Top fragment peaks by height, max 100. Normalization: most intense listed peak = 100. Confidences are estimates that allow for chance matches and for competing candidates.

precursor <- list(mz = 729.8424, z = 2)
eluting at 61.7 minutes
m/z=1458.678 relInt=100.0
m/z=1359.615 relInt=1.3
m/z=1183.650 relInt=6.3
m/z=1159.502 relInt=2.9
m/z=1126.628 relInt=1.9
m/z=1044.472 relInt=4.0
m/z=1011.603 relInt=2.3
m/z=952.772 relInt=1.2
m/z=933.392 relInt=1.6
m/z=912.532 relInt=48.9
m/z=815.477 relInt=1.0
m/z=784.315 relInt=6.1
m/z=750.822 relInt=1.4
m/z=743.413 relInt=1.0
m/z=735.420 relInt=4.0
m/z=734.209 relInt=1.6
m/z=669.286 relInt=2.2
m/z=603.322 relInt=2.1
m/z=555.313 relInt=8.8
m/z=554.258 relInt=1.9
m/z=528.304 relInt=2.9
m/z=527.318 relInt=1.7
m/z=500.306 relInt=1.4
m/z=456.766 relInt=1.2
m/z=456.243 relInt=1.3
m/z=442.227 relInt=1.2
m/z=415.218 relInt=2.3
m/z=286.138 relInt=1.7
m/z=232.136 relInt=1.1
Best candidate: VLSDIFDDYESR
Confidence: good
PTMs: none
Formula: C64H95N15O24
Calculated monoisotopic mass: 1457.6674 Da
Precursor error: +1.9 ppm
Cleavages seen: 7 of 11
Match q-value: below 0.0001
From protein: CBS domain protein (CPM_0477, A0A1N5T9B5)
Species: Cuniculiplasma divulgatum
Precursor neutral mass: 1457.670 Da
Order not shown by the fragments: L2-S3, Y9-R12
Assigned peaks: 415.218 (b4); 500.306 (a5); 528.304 (b5); 554.258 (y4); 669.286 (y5); 784.315 (y6); 1044.472 (y8); 1159.502 (y9); 1359.615 (y11); 1458.678 (precursor)

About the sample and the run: Taxonomy: Cuniculiplasma divulgatum. Sample details: strain: S5 (JCM 30642T); material: cells; medium: modified DSMZ medium 88. The enzyme used for digestion was trypsin.